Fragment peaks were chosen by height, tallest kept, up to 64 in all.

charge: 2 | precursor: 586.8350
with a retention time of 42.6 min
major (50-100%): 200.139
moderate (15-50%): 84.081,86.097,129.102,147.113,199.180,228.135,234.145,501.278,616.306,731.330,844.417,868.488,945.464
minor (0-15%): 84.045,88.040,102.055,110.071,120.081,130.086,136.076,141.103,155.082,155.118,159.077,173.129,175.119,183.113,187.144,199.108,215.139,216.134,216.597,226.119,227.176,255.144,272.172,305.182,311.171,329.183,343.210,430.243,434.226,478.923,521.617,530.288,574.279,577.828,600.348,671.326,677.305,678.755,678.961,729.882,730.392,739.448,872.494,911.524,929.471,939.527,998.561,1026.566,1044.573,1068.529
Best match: LILRNEEASK (prob. 0.99)
Molecular formula: C50H89N15O17; Theoretical neutral mass: 1171.6561 Da; Mass error: -0.5 ppm; Explained intensity: 38%; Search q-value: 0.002; From protein: Fragile X messenger ribonucleoprotein 1 (Fmr1, P35922); Precursor neutral mass: 1171.655 Da; Peptide ends: one end was not made by the enzyme; Residues whose order the peaks leave open: L3-R4, N5-E6
Identified fragments:
84.05	imm. E-H2O
84.08	imm. K-NH3
86.10	imm. L/I
102.06	imm. E
129.10	y1-H2O+
130.09	y1-NH3+
147.11	y1+
199.18	a2+
216.13	y2-H2O+
227.18	b2+
234.15	y2+
305.18	y3+
434.23	y4+
577.83	parent-H2O++
677.31	y6+
739.45	b6+
868.49	b7+
929.47	y8-NH3+
939.53	b8+
998.56	a9+
1026.57	b9+

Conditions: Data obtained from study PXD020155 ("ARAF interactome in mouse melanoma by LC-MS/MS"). The sample analysed here came from Mus musculus. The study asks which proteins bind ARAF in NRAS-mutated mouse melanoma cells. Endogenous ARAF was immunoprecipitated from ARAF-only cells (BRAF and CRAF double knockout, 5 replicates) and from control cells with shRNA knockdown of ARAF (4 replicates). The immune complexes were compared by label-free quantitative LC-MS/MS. Recorded for this sample: strain: NRAS-mutated mouse melanoma cells; material: cultured melanoma cells; medium: HAM F-12 with 10% fetal bovine serum; extract: anti-ARAF immunoprecipitation, on-bead tryptic digest. Protease used: trypsin. Spectra were acquired by HCD fragmentation; the instrument was Q Exactive HF-X.